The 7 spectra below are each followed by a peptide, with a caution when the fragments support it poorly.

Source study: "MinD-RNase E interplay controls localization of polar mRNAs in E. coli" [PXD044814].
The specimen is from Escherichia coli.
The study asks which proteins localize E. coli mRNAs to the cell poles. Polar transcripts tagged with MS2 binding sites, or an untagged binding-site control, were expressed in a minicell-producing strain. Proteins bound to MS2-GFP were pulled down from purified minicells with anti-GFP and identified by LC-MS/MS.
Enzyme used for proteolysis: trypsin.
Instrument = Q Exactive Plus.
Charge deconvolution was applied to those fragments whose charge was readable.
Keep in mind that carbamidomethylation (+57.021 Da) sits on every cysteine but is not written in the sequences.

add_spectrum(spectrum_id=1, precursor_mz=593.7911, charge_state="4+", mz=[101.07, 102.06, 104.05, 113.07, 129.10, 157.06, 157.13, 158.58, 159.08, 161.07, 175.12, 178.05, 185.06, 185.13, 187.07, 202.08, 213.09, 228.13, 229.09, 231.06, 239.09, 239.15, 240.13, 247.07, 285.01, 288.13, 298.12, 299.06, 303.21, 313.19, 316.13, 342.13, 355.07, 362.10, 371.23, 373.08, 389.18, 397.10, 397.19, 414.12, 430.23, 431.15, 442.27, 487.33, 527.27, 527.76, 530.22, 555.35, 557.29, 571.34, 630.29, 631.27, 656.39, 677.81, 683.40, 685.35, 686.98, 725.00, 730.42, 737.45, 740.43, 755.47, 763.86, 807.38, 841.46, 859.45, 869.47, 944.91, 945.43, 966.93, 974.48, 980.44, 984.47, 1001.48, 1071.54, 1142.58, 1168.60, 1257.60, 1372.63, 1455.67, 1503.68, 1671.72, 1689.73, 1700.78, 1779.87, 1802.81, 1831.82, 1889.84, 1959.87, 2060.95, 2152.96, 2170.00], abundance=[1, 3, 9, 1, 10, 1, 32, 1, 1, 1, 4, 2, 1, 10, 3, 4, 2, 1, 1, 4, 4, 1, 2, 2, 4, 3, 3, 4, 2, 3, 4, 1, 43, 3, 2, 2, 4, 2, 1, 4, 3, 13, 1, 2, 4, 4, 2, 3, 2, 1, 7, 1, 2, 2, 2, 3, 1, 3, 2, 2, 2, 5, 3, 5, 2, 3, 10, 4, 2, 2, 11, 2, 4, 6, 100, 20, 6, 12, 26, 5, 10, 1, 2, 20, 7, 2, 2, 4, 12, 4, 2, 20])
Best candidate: AIQKELGEMDDAPDENEALKR
Posterior probability: 0.99
Alternatives: none found
Mods: none
Bonds covered: 16 of 20
Identified fragments: 175.12 (y1) | 303.21 (y2) | 487.33 (y4) | 730.42 (y6) | 859.45 (y7) | 430.23 (y7++) | 974.48 (y8) | 1071.54 (y9) | 1142.58 (y10) | 1257.60 (y11) | 1372.63 (y12) | 1503.68 (y13) | 1689.73 (y15) | 1802.81 (y16) | 185.13 (b2) | 313.19 (b3) | 683.40 (b6) | 740.43 (b7) | 869.47 (b8) | 527.27 (y9-H2O++) | 527.76 (y9-NH3++) | 677.81 (y12-H2O++) | 1671.72 (y15-H2O) | 2170.00 (y19-H2O) | 157.13 (a2) | 159.08 (internal GE-CO) | 187.07 (internal GE) | 213.09 (internal PD) | 231.06 (internal DD) | 247.07 (internal MD) | 342.13 (internal PDE) | 362.10 (internal MDD) | 371.23 (internal KEL) | 442.27 (internal EALK) | 101.07 (Q immonium) | 102.06 (E immonium) | 104.05 (M immonium)

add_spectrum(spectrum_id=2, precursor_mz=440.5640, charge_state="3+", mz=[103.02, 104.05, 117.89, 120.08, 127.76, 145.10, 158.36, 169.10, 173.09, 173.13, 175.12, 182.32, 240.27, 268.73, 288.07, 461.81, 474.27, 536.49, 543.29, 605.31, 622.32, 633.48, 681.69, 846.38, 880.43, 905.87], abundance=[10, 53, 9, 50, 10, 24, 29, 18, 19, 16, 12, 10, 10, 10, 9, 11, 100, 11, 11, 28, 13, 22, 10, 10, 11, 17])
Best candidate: ATPAVGFAMGLER
Posterior probability: 0.90
Alternatives: none found
Mods: none
Bonds covered: 5 of 12
Identified fragments: 175.12 (y1) | 474.27 (y4) | 605.31 (y5) | 880.43 (y8) | 173.09 (b2) | 145.10 (a2) | 169.10 (internal PA) | 543.29 (internal PAVGFA) | 104.05 (M immonium) | 120.08 (F immonium)

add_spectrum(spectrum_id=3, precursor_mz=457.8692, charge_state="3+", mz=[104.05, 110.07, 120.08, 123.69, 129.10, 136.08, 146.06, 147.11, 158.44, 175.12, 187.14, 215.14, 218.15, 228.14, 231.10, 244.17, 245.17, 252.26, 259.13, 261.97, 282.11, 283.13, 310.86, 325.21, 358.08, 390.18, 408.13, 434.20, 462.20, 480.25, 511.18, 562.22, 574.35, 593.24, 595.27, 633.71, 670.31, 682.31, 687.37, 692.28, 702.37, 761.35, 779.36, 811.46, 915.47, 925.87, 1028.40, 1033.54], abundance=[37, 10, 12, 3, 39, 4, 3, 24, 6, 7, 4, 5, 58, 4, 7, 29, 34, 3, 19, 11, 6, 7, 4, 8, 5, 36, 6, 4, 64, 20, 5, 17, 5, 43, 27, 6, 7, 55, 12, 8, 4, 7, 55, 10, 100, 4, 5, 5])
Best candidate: M(+15.99)KGEMPSDFDAK
Posterior probability: 0.98
Alternatives: none found
Mods: oxidation on M1
Bonds covered: 7 of 11
Identified fragments: 147.11 (y1) | 218.15 (y2) | 480.25 (y4) | 595.27 (y5) | 682.31 (y6) | 779.36 (y7) | 390.18 (y7++) | 462.20 (b4) | 593.24 (b5) | 129.10 (y1-H2O) | 761.35 (y7-H2O) | 562.22 (internal PSDFD) | 104.05 (M immonium) | 120.08 (F immonium)

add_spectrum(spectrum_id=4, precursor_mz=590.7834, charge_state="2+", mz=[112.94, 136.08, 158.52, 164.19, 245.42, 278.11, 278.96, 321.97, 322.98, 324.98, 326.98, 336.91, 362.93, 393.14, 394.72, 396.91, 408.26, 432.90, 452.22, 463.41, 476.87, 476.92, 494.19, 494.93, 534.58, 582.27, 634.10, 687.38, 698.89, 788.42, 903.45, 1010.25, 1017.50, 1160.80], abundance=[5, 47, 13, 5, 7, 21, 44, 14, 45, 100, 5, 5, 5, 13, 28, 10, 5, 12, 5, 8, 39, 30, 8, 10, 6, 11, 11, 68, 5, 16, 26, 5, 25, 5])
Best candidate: YNDTPEKASR
Posterior probability: 0.90
Alternatives: none found
Mods: none
Bonds covered: 4 of 9
Identified fragments: 687.38 (y6) | 788.42 (y7) | 394.72 (y7++) | 903.45 (y8) | 1017.50 (y9) | 278.11 (b2) | 393.14 (b3) | 494.19 (b4) | 582.27 (precursor-NH3++) | 136.08 (Y immonium)

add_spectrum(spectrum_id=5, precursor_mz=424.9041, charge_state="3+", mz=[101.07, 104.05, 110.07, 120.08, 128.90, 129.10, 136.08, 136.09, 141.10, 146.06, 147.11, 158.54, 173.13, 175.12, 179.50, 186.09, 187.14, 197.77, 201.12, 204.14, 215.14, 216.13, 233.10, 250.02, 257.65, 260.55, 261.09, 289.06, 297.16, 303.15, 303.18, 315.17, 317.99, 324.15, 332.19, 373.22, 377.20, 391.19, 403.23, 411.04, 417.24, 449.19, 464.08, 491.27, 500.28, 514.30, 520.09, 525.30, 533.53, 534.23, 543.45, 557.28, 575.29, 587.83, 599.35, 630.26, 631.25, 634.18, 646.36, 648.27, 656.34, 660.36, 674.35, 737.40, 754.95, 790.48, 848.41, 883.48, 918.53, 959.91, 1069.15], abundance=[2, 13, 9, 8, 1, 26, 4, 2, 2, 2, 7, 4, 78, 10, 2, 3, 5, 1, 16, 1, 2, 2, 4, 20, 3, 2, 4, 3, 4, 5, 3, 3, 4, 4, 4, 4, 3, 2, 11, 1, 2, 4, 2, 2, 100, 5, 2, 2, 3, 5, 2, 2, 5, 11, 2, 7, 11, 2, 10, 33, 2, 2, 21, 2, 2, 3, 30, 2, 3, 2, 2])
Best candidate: MESKVVVPAQGK
Posterior probability: 0.99
Alternatives: none found
Mods: none
Bonds covered: 8 of 11
Identified fragments: 147.11 (y1) | 204.14 (y2) | 332.19 (y3) | 403.23 (y4) | 500.28 (y5) | 599.35 (y6) | 261.09 (b2) | 575.29 (b5) | 674.35 (b6) | 129.10 (y1-H2O) | 315.17 (y3-NH3) | 557.28 (b5-H2O) | 656.34 (b6-H2O) | 233.10 (a2) | 646.36 (a6) | 297.16 (internal PAQ) | 101.07 (Q immonium) | 104.05 (M immonium)

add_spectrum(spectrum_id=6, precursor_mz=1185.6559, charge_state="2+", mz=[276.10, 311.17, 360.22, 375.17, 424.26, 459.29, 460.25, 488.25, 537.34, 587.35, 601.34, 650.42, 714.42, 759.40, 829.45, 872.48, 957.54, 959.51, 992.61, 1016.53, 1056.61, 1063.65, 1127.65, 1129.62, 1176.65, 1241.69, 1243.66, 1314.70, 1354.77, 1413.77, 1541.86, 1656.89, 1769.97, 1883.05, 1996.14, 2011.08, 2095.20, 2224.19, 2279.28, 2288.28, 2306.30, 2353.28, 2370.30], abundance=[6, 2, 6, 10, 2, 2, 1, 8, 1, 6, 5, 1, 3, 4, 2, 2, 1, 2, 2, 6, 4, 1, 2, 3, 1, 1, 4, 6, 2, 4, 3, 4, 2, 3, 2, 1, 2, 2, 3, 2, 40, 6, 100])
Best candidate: M(+15.99)QVILLDKVANLGSLGDQVNVK
Posterior probability: 0.99
Alternatives: none found
Mods: oxidation on M1
Bonds covered: 18 of 21
Identified fragments: 360.22 (y3) | 459.29 (y4) | 587.35 (y5) | 759.40 (y7) | 872.48 (y8) | 959.51 (y9) | 1016.53 (y10) | 1129.62 (y11) | 1243.66 (y12) | 1314.70 (y13) | 1413.77 (y14) | 1541.86 (y15) | 1656.89 (y16) | 1769.97 (y17) | 1883.05 (y18) | 1996.14 (y19) | 2095.20 (y20) | 276.10 (b2) | 375.17 (b3) | 488.25 (b4) | 601.34 (b5) | 714.42 (b6) | 829.45 (b7) | 957.54 (b8) | 1056.61 (b9) | 1127.65 (b10) | 1241.69 (b11) | 1354.77 (b12) | 2011.08 (b19) | 2224.19 (b21) | 311.17 (b3-CH4SO) | 424.26 (b4-CH4SO) | 537.34 (b5-CH4SO) | 650.42 (b6-CH4SO) | 992.61 (b9-CH4SO) | 1063.65 (b10-CH4SO) | 1176.65 (precursor-H2O++) | 2370.30 (precursor)

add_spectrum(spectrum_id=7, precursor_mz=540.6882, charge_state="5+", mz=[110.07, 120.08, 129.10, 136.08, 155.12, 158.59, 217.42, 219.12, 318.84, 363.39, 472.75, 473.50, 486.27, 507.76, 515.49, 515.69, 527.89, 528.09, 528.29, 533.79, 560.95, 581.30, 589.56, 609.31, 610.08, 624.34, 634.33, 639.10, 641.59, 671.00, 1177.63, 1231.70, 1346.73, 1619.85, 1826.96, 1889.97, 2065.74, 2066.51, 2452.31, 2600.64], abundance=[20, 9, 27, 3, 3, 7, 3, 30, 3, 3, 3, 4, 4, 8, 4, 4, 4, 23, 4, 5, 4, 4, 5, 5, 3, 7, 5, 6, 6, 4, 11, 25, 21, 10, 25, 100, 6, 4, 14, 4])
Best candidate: M(+15.99)VVTLIHPIAM(+15.99)DDGLRFAIREGGR
Posterior probability: 0.60
Alternatives: anything else (prob. 0.40)
Identified fragments: 1231.70 (y11) | 1346.73 (y12) | 1889.97 (y17) | 1177.63 (y21++) | 219.12 (a2) | 527.89 (precursor-CH4SO^5) | 110.07 (H immonium) | 120.08 (F immonium)